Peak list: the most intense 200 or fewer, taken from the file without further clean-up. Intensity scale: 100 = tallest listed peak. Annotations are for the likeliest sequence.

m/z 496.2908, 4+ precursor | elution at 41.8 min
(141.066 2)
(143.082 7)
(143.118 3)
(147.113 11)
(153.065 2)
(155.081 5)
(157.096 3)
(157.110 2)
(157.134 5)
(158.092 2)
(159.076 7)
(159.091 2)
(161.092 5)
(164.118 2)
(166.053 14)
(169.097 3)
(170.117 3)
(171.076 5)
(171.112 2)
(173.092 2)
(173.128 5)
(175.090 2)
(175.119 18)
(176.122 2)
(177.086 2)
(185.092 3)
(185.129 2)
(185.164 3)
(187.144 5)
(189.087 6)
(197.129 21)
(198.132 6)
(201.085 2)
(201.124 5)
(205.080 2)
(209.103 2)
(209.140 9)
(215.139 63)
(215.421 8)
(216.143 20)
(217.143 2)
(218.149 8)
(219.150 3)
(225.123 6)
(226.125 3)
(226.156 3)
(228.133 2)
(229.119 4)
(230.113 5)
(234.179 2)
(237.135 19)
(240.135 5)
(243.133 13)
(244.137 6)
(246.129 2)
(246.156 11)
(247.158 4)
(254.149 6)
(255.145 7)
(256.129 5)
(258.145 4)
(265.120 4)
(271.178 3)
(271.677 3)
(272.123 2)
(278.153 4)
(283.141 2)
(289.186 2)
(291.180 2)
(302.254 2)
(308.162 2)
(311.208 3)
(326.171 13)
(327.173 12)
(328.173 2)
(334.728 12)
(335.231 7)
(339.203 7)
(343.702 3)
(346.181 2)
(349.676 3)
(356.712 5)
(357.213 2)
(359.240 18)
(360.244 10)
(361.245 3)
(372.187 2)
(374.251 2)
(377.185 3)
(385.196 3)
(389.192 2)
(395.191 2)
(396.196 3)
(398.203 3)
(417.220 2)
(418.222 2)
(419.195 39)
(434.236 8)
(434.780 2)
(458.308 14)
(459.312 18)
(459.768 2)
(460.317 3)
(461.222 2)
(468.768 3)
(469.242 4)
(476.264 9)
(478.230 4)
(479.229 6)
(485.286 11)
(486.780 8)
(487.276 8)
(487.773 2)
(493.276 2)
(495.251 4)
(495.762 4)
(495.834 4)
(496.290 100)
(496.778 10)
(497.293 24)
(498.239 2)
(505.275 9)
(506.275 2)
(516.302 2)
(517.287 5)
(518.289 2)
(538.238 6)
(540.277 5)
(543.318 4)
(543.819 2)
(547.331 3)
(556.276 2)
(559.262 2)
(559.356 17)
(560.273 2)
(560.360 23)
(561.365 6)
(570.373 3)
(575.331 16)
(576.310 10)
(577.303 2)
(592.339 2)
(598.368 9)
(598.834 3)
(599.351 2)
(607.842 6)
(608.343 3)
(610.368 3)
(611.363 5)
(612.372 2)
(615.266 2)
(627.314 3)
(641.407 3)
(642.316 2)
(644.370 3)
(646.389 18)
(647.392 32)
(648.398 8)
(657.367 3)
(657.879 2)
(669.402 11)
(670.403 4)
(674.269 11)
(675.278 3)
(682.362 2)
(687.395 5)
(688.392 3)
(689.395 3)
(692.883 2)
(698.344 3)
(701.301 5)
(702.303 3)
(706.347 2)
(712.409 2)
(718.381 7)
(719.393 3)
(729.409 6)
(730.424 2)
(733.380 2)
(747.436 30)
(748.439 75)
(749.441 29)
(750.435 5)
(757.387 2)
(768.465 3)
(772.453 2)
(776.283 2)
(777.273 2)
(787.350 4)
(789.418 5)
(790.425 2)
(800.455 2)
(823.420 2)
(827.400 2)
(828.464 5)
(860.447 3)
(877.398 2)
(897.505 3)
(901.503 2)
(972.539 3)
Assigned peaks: y1 at 147.113 | y2-NH3 at 201.124 | y2 at 218.149 | y3-H2O at 271.178 | y3 at 289.186 | b4 at 485.286 | y9²⁺ at 486.780 | p⁴⁺ at 496.290 | y5 at 516.302 | y10²⁺ at 543.318 | y10²⁺ iso1 at 543.819 | a5 at 570.373 | b5 at 598.368 | y11-H2O²⁺ at 598.834 | y11²⁺ at 607.842 | y11²⁺ iso1 at 608.343 | a6 at 641.407 | y6 at 644.370 | y12²⁺ at 657.367 | b6 at 669.402 | b6 iso1 at 670.403 | y13²⁺ at 692.883 | b7 at 768.465 | y7 at 772.453 | b8 at 897.505 | y8 at 901.503 | y9 at 972.539
Best match: VRTQLAVEIAEKQQVAAK
Reliability: 0.90
PTMs: none; Elemental formula: C86H152N26O27; Calculated mass: 1981.1320 Da; Mass error: +1.0 ppm; Stretches of unproven order: V1-Q4, Q14-V15

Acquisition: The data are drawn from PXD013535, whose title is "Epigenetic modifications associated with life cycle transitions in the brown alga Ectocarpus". Sample origin: Ectocarpus siliculosus. Sample conditions: strain: Ec32; material: histones from isolated nuclei; extract: acid-extracted histones, SDS-PAGE gel band, protease digest. Enzyme used for proteolysis: trypsin. Peptides were fragmented with HCD and the spectra were recorded on Q Exactive HF-X.